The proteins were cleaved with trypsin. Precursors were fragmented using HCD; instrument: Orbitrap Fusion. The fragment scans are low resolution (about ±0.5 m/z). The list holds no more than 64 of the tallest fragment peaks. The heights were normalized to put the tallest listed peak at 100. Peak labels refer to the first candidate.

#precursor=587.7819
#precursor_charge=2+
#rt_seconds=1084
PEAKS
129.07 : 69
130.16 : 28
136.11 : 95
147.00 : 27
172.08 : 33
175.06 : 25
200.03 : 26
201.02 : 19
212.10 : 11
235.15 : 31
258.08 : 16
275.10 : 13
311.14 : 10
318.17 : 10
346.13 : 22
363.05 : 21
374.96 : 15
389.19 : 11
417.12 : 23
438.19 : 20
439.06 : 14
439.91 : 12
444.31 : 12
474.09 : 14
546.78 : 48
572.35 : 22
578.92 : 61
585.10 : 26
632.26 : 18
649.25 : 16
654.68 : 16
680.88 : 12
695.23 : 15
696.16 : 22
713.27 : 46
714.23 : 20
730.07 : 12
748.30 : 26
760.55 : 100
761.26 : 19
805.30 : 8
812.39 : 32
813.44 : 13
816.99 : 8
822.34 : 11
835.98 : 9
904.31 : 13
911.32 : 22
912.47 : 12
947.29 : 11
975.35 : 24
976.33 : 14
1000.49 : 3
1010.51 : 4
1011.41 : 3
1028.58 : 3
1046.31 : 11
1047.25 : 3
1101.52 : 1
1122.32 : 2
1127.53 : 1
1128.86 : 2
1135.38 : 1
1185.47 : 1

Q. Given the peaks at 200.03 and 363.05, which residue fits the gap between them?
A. The residue matching the gap of 163.02 is tyrosine (Y), residue mass 163.06.

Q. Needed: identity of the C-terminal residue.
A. Lysine, written K.

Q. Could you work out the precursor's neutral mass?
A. 1173.549 Da, calculated as (m/z − 1.00728) × 2.

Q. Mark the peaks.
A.
* 147.00 = y1 +K
* 275.10 = y2 +Q
* 438.19 = y3 +Y
* 585.10 = y4 +M[+15.9949]
* 713.27 = y5 +Q
* 812.39 = y6 +V
* 975.35 = y7 +Y
* 1046.31 = y8 +A
* 200.03 = b2 +QA
* 363.05 = b3 +Y
* 129.07 = y1-H2O
* 258.08 = y2-NH3
* 695.23 = y5-H2O
* 346.13 = b3-NH3
* 1010.51 = b8-H2O
* 172.08 = a2
* 1000.49 = a8
* 578.92 = parent-H2O 2+
* 136.11 = immonium Y
* 714.23 = y5 13C
* 813.44 = y6 13C
* 976.33 = y7 13C
* 1047.25 = y8 13C

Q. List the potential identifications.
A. {"QAYVQM[+15.9949]YQK": 0.99}

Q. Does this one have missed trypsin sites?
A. There are none.

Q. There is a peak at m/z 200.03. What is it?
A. The peak at m/z 200.03 is b2: the first 2 residues (QA), charge 1+.

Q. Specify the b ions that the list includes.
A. b2 and b3.